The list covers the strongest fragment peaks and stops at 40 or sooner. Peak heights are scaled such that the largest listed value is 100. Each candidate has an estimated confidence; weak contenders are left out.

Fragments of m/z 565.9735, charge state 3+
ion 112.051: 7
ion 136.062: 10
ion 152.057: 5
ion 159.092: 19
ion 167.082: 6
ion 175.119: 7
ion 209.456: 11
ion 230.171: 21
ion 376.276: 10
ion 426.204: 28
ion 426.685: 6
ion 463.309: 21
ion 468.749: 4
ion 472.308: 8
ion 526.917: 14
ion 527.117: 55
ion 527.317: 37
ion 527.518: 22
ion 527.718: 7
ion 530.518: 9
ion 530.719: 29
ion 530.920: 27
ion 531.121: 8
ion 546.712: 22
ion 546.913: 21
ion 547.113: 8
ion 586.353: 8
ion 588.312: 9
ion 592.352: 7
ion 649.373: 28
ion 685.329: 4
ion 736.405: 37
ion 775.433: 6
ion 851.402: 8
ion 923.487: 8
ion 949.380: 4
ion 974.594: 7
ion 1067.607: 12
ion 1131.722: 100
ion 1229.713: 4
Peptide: GGK(+229.16)NSTWSGESK(+229.16)
Reliability: almost certain
Mods: a TMT 6/10/11-plex tag on K3 and a TMT 6/10/11-plex tag on K12 | Formula: C67[13C]8H120N18[15N]2O24 | Mass error: -0.4 ppm | Share of listed intensity explained: 24% | From protein: Nucleolin (NCL, P19338) | Position in protein: 475-486 | Organism: Homo sapiens | Measured neutral mass: 1694.899 Da | Order not fixed by the main ion series: G1-K3, S5-W7
Fragment annotation:
mz,ion
376.276,y1 +K(+229.16)
463.309,y2 +S
592.352,y3 +E
649.373,y4 +G
736.405,y5 +S
472.308,b3 +GGK(+229.16)
586.353,b4 +N
159.092,imm W
230.171,tag ion

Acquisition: Organism(s): Homo sapiens. Experimental condition: strain: SPC2 induced pluripotent stem cell line; material: iPSC-derived alveolar epithelial type 2 cells; time: day 113 of differentiation; medium: CK+DCI medium, 3D Matrigel alveolospheres. The proteins had been digested by trypsin. The data come from Q Exactive HF-X. Peaks come from MaxQuant's processed lists, in which most multiply charged fragments are given as 1+.